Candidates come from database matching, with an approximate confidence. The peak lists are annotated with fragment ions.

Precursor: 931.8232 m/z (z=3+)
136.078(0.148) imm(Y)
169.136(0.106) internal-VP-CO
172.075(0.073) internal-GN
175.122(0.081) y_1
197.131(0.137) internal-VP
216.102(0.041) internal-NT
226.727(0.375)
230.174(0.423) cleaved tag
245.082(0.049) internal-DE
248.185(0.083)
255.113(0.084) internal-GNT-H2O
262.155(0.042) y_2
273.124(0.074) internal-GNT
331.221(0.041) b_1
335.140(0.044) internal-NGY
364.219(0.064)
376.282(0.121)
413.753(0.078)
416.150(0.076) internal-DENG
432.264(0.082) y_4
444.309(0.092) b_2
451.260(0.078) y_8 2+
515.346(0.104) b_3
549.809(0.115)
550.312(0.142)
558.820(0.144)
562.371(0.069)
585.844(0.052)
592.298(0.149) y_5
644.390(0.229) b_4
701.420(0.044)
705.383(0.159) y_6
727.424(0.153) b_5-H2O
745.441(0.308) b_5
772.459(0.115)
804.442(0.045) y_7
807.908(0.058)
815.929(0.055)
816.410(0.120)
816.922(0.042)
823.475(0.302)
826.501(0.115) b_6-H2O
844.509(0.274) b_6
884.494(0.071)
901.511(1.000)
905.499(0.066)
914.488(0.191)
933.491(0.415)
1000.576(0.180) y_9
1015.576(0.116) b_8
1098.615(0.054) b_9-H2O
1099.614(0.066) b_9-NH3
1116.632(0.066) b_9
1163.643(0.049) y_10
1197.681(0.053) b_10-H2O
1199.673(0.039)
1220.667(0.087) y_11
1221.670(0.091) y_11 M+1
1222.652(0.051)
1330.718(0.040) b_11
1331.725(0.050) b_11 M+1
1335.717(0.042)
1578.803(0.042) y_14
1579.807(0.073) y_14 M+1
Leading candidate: [+229.1629]-TIAETVGNTVDENGYVPVIC[+57.0215]GLSR (0.99)
PTMs: a TMT 6/10/11-plex tag on the N-terminus and carbamidomethylation on C20
Molecular formula: C117[13C]4H198N31[15N]O41S
Calculated monoisotopic mass: 2792.4217 Da
Mass error: +9.3 ppm
Matched intensity: 52%
Bond coverage: 20 of 23
Measured neutral mass: 2792.448 Da

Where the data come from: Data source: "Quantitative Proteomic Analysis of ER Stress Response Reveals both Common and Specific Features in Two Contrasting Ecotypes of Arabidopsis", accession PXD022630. Taxonomy: Arabidopsis thaliana. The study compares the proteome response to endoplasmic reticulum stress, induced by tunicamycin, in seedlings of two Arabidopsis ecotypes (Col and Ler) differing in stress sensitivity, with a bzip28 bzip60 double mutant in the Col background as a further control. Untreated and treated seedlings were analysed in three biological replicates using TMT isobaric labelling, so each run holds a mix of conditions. The sample: material: whole seedlings. Enzyme: trypsin. Fragmentation: HCD; instrument: Q Exactive.